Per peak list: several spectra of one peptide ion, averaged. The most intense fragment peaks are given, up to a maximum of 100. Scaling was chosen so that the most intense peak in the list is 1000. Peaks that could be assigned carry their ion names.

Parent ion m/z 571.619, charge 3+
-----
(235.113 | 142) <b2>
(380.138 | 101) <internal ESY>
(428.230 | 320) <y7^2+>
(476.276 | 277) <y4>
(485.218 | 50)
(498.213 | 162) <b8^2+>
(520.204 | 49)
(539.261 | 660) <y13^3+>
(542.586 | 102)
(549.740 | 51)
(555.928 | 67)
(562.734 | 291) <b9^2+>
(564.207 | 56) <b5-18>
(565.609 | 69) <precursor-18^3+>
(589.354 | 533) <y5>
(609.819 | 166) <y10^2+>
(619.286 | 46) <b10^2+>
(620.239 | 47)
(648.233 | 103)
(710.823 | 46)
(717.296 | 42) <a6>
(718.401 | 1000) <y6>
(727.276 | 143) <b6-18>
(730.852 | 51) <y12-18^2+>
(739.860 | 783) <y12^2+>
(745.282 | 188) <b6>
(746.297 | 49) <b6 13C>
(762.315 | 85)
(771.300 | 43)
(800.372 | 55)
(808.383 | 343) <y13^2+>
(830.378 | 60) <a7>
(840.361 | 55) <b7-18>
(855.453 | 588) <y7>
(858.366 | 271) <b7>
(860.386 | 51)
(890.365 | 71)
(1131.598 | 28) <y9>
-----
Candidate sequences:
#1 PHMESYLHEISITR [near certain, 99%]
Chemical formula: C75H117N21O23S; Monoisotopic mass: 1711.8352 Da; Bonds covered: 9 of 13; Order taken from the database: M3-E4, S11-R14

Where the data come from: Taxonomy: Zea mays. Acquired with CID fragmentation.